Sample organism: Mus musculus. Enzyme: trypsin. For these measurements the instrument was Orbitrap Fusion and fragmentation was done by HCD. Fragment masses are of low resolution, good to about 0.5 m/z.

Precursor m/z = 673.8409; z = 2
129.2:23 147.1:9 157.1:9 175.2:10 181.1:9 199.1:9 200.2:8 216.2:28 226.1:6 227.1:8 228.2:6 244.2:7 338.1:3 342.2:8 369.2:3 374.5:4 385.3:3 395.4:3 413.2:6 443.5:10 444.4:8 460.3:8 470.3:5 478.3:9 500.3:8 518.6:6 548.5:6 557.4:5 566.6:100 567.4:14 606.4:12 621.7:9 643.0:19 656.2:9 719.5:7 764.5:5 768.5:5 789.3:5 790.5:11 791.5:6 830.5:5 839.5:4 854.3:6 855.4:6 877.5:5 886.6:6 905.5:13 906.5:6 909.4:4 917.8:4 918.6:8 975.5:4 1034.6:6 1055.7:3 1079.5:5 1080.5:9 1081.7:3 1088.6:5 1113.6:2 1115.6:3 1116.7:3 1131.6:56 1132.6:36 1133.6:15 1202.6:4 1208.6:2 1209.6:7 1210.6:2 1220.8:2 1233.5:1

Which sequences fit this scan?
SQPEDALKTMAR
How sure: very strong
Also possible: -

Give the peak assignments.
y1-H2O (157.1) | y1 (175.2) | b2-NH3 (199.1) | b2 (216.2) | y4-H2O (460.3) | y4 (478.3) | y10++ (566.6) | y5 (606.4) | y6 (719.5) | y7 (790.5) | y7 isotope (791.5) | y8 (905.5) | y8 isotope (906.5) | y9 (1034.6) | y10-H2O (1113.6) | y10 (1131.6) | y10 isotope (1132.6)

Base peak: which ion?
The ion observed at m/z 566.6 is y10++. It represents the last 10 residues (PEDALKTMAR), charge 2+.

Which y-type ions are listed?
y1, y4, y5, y6, y7, y8, y9 and y10.

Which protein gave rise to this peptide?
Sickle tail protein (Skt, A2AQ25), residues 1630 to 1641 (other genes whose proteins hold it: 1).

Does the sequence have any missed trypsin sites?
The enzyme failed to cut after K8, giving a count of 1.